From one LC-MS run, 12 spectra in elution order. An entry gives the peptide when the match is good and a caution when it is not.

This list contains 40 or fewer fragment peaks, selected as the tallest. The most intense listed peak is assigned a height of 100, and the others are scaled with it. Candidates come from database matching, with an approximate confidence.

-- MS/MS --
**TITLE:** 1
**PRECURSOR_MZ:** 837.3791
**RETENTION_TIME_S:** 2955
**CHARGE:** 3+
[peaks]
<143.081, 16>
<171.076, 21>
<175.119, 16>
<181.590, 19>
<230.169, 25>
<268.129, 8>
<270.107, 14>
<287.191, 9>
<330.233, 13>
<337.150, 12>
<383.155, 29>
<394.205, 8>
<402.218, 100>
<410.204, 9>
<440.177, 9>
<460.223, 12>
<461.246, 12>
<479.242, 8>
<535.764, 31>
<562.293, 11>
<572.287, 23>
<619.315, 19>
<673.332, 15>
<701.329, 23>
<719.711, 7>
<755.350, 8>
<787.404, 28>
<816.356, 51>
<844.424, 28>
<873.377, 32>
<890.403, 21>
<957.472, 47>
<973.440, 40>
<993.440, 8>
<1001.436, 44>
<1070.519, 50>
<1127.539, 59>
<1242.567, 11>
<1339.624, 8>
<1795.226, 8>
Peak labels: 175.119 y1 +R; 461.246 y4 +TGQ; 562.293 y5 +T; 619.315 y6 +G; 787.404 y8 +PA; 394.205 y8++; 844.424 y9 +G; 957.472 y10 +P(ox); 479.242 y10++; 1070.519 y11 +P(ox); 535.764 y11++; 1127.539 y12 +G; 1242.567 y13 +D; 1339.624 y14 +P; 755.350 y16++ +P(ox)G; 287.191 b1 +(tmt)-G; 402.218 b2 +D; 572.287 b4 +P(ox)G; 701.329 b5 +E; 816.356 b6 +D; 873.377 b7 +G; 1001.436 b8 +Q; 673.332 y7-NH3; 973.440 a8; 143.081 P(ox)G-CO internal; 171.076 P(ox)G internal; 268.129 P(ox)GP internal; 270.107 GPD internal; 383.155 P(ox)GPD internal; 440.177 P(ox)GPDG internal; 230.169 cleaved tag
Hits:
1. (tmt)-GDP(ox)GEDGQP(ox)GPDGP(ox)P(ox)GPAGTTGQR, moderate, 70%
Precursor neutral mass: 2509.115 Da

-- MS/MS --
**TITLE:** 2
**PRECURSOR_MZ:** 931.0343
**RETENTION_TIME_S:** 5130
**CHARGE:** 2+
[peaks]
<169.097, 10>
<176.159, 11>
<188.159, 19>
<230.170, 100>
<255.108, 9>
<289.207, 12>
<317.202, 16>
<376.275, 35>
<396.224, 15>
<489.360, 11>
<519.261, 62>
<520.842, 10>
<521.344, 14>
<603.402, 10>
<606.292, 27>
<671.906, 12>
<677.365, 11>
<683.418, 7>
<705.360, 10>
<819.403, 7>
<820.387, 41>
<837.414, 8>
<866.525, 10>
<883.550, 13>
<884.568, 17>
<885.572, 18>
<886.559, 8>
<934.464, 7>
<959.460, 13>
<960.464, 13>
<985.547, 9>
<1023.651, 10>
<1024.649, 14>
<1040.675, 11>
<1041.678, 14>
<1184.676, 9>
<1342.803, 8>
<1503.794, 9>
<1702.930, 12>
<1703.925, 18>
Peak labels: 376.275 y1 +K(tmt); 489.360 y2 +L; 603.402 y3 +N; 884.568 y6 +PAL; 1040.675 y7 +R; 520.842 y7++; 317.202 b1 +(tmt)-S; 519.261 b3 +SD; 606.292 b4 +S; 705.360 b5 +V; 820.387 b6 +D; 1023.651 y7-NH3; 959.460 b7-NH3; 289.207 a1; 677.365 a5; 169.097 PA internal; 396.224 PALN internal; 230.170 cleaved tag; 521.344 y7++ 13C; 885.572 y6 13C; 960.464 b7-NH3 13C; 1024.649 y7-NH3 13C; 1041.678 y7 13C
Hits:
1. (tmt)-SSDSVDRPALNLK(tmt) selected as M+1, very high, 99%
Modifications: a TMT 6/10/11-plex tag on the N-terminus and a TMT 6/10/11-plex tag on K13; Cleavages seen: 9 of 12; Precursor neutral mass: 1860.054 Da (M+1 peak); Stretches of unproven order: S2-D3, P8-L10

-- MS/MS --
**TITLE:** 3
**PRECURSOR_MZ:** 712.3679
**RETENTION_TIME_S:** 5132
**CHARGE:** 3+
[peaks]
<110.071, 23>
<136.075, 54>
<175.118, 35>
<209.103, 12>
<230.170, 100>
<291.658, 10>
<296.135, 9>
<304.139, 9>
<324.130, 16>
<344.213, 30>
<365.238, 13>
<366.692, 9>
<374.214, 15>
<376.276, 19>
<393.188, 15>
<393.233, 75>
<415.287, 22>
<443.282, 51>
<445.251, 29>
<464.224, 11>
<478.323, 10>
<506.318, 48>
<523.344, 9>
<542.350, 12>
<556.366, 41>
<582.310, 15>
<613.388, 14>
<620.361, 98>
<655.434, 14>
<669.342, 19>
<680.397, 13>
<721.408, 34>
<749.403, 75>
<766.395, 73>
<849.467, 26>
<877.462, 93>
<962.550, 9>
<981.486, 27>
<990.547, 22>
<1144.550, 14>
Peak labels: 175.118 y1 +R; 374.214 y3 +AQ; 445.251 y4 +A; 582.310 y5 +H; 291.658 y5++; 669.342 y6 +S; 766.395 y7 +P; 981.486 y9 +SQ; 1144.550 y10 +Y; 393.233 b1 +(tmt)-Y; 506.318 b2 +L; 620.361 b3 +N; 749.403 b4 +E; 877.462 b5 +Q; 990.547 b6 +L; 365.238 a1; 478.323 a2; 721.408 a4; 849.467 a5; 962.550 a6; 209.103 HA internal; 296.135 SHA internal; 393.188 PSHA internal; 464.224 PSHAA internal; 110.071 immonium H; 136.075 immonium Y; 230.170 cleaved tag
Hits:
1. (tmt)-YLNEQLYSQPSHAAQR selected as M+1, very high, 99%
Modifications: a TMT 6/10/11-plex tag on the N-terminus; Cleavages seen: 13 of 15; Precursor neutral mass: 2134.082 Da (M+1 peak); Stretches of unproven order: S8-Q9, A14-Q15

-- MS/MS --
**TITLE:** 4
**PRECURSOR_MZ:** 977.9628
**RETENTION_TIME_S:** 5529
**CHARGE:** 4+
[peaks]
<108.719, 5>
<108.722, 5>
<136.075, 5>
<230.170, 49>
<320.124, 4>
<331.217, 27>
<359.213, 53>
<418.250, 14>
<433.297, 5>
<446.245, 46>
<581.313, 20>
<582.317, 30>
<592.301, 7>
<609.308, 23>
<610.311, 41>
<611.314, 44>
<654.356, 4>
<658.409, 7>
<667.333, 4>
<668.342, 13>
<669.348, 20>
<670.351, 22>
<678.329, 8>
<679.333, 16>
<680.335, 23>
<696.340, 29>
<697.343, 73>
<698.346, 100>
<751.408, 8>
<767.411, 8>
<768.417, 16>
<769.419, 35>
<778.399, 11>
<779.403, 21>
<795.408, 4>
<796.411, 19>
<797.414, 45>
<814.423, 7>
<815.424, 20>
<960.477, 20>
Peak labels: 433.297 y2 +GK(tmt); 658.409 y4 +PQ; 670.351 y10++; 778.399 b6; 136.075 immonium Y; 230.170 cleaved tag
Hits:
1. (tmt)-PSYGSGYQSHQGQQQSYNQSQYSNYGPPQGK(tmt), low, 60%
Precursor neutral mass: 3907.822 Da

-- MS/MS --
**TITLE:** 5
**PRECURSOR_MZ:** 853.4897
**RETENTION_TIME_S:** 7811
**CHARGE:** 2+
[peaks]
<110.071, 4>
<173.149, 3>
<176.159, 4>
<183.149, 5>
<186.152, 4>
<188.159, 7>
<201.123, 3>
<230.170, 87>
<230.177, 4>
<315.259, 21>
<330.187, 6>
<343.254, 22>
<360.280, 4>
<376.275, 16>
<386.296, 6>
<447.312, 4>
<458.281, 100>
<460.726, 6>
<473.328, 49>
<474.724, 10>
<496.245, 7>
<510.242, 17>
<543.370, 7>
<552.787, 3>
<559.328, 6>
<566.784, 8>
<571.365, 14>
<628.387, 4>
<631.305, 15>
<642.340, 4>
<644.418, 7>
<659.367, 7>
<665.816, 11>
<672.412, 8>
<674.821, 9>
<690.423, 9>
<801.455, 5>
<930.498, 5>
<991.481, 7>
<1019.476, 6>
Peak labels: 376.275 y1 +K(tmt); 447.312 y2 +A; 343.254 b1 +(tmt)-L; 458.281 b2 +D; 559.328 b3 +T; 672.412 b4 +L; 801.455 b5 +E; 930.498 b6 +E; 315.259 a1; 644.418 a4; 230.170 cleaved tag
Hits:
1. (tmt)-LDTLEETVQAK(tmt) selected as M+1, moderate, 75%
2. (tmt)-LDTLEETVQ(deam)AK(tmt), very low, 15%
Deamidation and a 13C precursor both add about 1 Da.
Precursor neutral mass: 1704.965 Da (M+1 peak)

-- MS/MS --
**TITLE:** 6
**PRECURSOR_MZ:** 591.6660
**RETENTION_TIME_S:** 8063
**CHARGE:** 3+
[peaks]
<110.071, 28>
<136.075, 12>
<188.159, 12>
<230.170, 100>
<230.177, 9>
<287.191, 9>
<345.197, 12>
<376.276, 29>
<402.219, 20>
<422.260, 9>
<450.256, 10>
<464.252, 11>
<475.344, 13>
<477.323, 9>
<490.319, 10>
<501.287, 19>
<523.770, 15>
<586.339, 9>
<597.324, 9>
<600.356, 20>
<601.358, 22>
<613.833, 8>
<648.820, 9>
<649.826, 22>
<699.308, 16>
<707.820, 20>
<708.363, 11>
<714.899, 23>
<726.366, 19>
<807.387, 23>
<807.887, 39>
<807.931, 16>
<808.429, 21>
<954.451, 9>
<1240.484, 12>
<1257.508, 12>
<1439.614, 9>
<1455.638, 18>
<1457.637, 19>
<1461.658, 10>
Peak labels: 376.276 y1 +K(tmt); 475.344 y2 +V; 714.899 y10++; 345.197 b1 +(tmt)-D; 586.339 b3 +LQ; 230.170 cleaved tag
Hits:
1. (tmt)-DLQFVEVTDVK(tmt) and a sodium ion in place of a proton (+21.982 Da), position not fixed by the fragments, low, 40%
Precursor neutral mass: 1771.976 Da

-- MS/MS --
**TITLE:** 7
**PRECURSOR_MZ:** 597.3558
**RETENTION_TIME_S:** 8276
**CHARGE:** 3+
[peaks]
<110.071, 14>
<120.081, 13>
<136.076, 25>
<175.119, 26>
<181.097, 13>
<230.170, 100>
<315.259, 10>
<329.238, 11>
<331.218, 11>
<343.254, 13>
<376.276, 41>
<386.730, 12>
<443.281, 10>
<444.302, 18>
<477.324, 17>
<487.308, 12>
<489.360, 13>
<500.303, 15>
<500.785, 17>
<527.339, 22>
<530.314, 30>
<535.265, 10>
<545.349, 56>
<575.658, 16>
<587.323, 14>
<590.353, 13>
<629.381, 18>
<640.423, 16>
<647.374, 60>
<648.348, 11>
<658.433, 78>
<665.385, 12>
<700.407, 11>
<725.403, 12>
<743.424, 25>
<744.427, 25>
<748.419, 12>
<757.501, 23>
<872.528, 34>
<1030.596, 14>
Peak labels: no ion series assigned
Hits: no reliable match
Precursor neutral mass: 1789.046 Da

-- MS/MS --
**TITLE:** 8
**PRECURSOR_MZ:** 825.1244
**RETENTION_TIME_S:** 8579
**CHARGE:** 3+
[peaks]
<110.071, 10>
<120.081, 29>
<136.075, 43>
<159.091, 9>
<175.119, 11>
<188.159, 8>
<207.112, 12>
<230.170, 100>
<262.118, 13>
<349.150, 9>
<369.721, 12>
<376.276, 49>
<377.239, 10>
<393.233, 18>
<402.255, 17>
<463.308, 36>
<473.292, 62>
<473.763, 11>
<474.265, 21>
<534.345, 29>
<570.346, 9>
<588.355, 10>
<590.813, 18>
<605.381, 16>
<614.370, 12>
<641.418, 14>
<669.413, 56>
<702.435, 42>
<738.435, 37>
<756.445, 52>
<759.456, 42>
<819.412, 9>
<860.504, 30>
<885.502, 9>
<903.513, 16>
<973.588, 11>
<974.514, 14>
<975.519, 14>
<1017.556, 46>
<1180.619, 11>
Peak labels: 376.276 y1 +K(tmt); 463.308 y2 +S; 534.345 y3 +A; 605.381 y4 +A; 702.435 y5 +P; 759.456 y6 +G; 860.504 y7 +T; 973.588 y8 +I; 402.255 b2 +(tmt)-AT; 473.292 b3 +A; 570.346 b4 +P; 669.413 b5 +V; 756.445 b6 +S; 903.513 b7 +F; 1017.556 b8 +N; 1180.619 b9 +Y; 588.355 y4-NH3; 738.435 b6-H2O; 885.502 b7-H2O; 641.418 a5; 262.118 FN internal; 349.150 SFN internal; 120.081 immonium F; 136.075 immonium Y; 230.170 cleaved tag
Hits:
1. (tmt)-ATAPVSFNYYGVITGPAASK(tmt) selected as M+1, very high, 99%
Modifications: a TMT 6/10/11-plex tag on the N-terminus and a TMT 6/10/11-plex tag on K20; Cleavages seen: 16 of 19; Precursor neutral mass: 2472.351 Da (M+1 peak); Stretches of unproven order: A1-T2, Y10-V12

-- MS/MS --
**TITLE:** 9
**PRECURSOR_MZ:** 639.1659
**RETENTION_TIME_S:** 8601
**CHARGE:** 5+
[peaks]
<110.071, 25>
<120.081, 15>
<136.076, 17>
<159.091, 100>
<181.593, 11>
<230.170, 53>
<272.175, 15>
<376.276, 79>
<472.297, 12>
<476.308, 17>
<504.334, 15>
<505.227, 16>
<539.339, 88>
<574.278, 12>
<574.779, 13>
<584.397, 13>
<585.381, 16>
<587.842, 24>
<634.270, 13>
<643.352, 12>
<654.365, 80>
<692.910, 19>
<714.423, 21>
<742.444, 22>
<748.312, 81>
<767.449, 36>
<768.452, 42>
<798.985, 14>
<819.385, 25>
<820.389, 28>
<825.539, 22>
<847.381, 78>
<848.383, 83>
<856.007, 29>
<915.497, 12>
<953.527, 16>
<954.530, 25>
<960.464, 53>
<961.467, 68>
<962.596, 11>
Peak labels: 376.276 y1 +K(tmt); 504.334 y2 +Q; 584.397 b4; 825.539 b6 +LQ; 962.596 b7 +H; 587.842 b9++ +PD; 692.910 b11++ +PI; 742.444 b12++ +V; 798.985 b13++ +I; 856.007 b14++ +N; 110.071 immonium H; 230.170 cleaved tag
Hits:
1. (tmt)-LAGLLQHPDPIVINHVISVDPNDQK(tmt) selected as M+1, high, 90%
Modifications: a TMT 6/10/11-plex tag on the N-terminus and a TMT 6/10/11-plex tag on K25; Cleavages seen: 10 of 24; Precursor neutral mass: 3190.793 Da (M+1 peak); Stretches of unproven order: L1-L4, L5-Q6, P8-D9, P10-I11, H15-D23

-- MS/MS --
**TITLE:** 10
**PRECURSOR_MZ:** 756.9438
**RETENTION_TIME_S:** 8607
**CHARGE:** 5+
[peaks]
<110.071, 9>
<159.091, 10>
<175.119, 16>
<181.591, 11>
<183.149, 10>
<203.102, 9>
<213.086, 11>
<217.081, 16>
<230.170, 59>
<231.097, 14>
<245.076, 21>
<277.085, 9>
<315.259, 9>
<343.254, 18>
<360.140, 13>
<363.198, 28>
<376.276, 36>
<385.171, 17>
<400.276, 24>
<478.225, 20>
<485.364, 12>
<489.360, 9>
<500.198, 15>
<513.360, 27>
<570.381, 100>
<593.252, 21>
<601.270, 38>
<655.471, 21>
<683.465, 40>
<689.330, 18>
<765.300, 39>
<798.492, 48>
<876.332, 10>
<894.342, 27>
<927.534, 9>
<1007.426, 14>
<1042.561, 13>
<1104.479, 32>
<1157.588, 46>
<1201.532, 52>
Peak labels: 175.119 y1 +R; 363.198 y3 +TS; 478.225 y4 +D; 593.252 y5 +D; 765.300 y7 +GD; 894.342 y8 +E; 1007.426 y9 +L; 1104.479 y10 +P; 1201.532 y11 +P; 601.270 y11++; 343.254 b1 +(tmt)-L; 400.276 b2 +G; 513.360 b3 +L; 570.381 b4 +G; 683.465 b5 +I; 798.492 b6 +D; 927.534 b7 +E; 1042.561 b8 +D; 1157.588 b9 +D; 876.332 y8-H2O; 315.259 a1; 485.364 a3; 655.471 a5; 203.102 TE-CO internal; 213.086 DP internal; 217.081 DT internal; 231.097 TE internal; 245.076 DE internal; 277.085 EM(ox) internal; 360.140 TEE internal; 385.171 DPTA internal; 500.198 PTADD internal; 230.170 cleaved tag
Hits:
1. (tmt)-LGLGIDEDDPTADDSSAAVTEEM(ox)PPLEGDDDTSR selected as M+2, moderate, 80%
2. (tmt)-LGLGIDEDDP(ox)TADDSSAAVTEEMPPLEGDDDTSR selected as M+2, very low, 20%
Too few site-determining ions to place the modification firmly.
Precursor neutral mass: 3779.683 Da (M+2 peak)

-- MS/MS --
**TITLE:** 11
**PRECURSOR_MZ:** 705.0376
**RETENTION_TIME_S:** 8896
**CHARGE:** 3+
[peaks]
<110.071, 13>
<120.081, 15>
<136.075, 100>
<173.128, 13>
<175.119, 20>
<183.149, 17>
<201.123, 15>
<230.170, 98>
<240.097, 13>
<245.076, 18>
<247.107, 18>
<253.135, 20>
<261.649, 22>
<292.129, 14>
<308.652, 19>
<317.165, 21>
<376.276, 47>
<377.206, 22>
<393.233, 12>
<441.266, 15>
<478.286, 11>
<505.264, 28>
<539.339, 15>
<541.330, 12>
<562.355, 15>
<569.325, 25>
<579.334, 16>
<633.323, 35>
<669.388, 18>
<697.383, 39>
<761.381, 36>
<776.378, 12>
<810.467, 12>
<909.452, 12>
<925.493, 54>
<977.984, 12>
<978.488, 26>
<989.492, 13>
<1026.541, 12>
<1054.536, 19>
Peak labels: 175.119 y1 +R; 441.266 y4-H2O; 1026.541 y12-NH3; 230.170 cleaved tag
Hits:
1. (tmt)-GGGRGGGGGGGGGAAGAVTGGRGAR, very low, 25%
2. (tmt)-YAASSYLALSASDWK(tmt) plus a sodium ion in place of a proton (+21.982 Da), site not determined, very low, 20%
The fragments do not clearly separate these candidates.
Precursor neutral mass: 2112.091 Da

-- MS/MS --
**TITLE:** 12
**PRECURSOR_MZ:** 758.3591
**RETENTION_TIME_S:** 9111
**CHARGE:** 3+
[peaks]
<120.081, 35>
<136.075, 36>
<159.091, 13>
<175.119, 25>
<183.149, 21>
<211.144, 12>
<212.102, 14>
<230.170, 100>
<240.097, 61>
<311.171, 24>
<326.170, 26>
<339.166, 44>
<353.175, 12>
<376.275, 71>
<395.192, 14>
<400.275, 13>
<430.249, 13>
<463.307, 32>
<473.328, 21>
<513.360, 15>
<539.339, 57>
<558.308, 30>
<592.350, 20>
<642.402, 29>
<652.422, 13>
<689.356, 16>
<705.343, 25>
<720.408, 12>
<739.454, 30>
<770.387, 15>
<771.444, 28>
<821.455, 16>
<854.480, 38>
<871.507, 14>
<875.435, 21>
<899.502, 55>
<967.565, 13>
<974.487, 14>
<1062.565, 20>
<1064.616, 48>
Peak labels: 175.119 y1 +R; 689.356 y6; 875.435 y7 +W; 430.249 b2 +(tmt)-AE; 558.308 b3 +Q; 705.343 b4 +M(ox); 120.081 immonium F; 159.091 immonium W; 230.170 cleaved tag
Hits:
1. (tmt)-AEQM(ox)FGEMEVWNAISER selected as M+1, high, 90%
Modifications: a TMT 6/10/11-plex tag on the N-terminus and oxidation on M4; Cleavages seen: 6 of 16; Precursor neutral mass: 2272.055 Da (M+1 peak); Stretches of unproven order: A1-E2, F5-V10, N12-E16

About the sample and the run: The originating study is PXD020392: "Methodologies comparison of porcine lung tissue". The sample was obtained from Sus scrofa domesticus. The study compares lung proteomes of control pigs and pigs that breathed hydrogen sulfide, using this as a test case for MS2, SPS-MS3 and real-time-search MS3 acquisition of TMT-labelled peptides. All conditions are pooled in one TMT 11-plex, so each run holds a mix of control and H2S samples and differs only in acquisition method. The enzyme used for digestion was trypsin. Precursors were fragmented using HCD; instrument: Orbitrap Fusion Lumos.